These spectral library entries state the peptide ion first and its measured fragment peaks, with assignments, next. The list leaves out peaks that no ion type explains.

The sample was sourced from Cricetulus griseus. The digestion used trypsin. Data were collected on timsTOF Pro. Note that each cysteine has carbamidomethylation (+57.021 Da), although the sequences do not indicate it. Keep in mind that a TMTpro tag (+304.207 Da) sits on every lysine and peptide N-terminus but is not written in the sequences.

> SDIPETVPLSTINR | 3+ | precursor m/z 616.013
1028.542,3 = b7-18
1000.574,3 = y9
929.479,7 = b6-18
846.449,20 = b5
800.461,100 = y7
783.436,4 = y7-17
782.455,10 = y7-18
717.407,3 = b4
703.405,27 = y6
685.396,2 = y6-18
620.357,66 = b3
592.361,7 = a3
590.322,18 = y5
507.273,63 = b2
399.224,6 = internal-PLST
272.135,5 = y2-17
Match confidence: 99%